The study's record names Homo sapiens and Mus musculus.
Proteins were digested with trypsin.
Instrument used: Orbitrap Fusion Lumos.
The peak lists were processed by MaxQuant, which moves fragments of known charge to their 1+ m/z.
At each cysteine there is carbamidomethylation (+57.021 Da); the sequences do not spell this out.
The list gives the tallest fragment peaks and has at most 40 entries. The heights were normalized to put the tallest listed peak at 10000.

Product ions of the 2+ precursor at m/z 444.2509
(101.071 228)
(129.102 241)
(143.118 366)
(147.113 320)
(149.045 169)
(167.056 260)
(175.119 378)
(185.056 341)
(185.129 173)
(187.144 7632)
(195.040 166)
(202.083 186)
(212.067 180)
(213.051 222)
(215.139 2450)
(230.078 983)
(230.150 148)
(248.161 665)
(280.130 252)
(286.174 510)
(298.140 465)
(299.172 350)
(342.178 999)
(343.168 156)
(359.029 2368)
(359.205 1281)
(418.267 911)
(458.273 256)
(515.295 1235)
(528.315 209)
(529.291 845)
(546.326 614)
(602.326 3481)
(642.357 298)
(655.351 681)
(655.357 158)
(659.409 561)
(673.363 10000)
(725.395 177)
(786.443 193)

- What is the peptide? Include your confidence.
  1. TLASGVPSR (very strong)

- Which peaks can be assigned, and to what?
  175.119 y(1)
359.205 y(3)
458.273 y(4)
515.295 y(5)
602.326 y(6)
673.363 y(7)
786.443 y(8)
215.139 b(2)
286.174 b(3)
342.178 y(3)-NH3
655.351 y(7)-H2O
187.144 a(2)
185.129 int. LA

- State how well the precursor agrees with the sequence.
  We calculate m/z 444.2509, so the error is 0.0 ppm.

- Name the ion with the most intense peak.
  m/z 673.363 represents y(7), namely the last 7 residues (ASGVPSR), charge 1+.

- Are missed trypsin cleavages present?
  Missed cleavages: none.